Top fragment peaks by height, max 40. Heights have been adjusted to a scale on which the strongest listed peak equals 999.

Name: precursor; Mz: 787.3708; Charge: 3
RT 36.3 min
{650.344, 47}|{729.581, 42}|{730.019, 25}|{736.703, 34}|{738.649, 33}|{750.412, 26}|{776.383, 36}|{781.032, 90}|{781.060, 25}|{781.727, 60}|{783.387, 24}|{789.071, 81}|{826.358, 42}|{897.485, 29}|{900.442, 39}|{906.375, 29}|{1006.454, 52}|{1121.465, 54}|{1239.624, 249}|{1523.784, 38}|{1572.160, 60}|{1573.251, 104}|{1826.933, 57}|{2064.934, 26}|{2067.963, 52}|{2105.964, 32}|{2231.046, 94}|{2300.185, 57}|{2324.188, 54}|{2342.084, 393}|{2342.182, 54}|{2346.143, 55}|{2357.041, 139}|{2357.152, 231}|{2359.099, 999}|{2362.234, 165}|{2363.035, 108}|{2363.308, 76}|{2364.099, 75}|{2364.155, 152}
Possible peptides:
  EYKENQDVDPNMFVFDKNK (90%)
Modifications: none
Chemical formula: C104H154N26O35S
Calculated mass: 2359.0791 Da
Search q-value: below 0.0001
Labelled peaks:
| m/z | ion |
|---|---|
| 1239.624 | y10 |
| 2231.046 | y18 |
| 1121.465 | b9 |
| 1006.454 | b8 |
| 2067.963 | y17 |
| 897.485 | y7 |
| 750.412 | y6 |

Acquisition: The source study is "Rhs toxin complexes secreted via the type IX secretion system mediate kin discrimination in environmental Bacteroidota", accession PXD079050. This one is from Chryseobacterium nematophagum. Recorded for this sample: material: culture supernatant (secreted proteins); time: overnight culture; extract: TCA precipitation. Enzyme used for proteolysis: trypsin. Data were collected on timsTOF HT.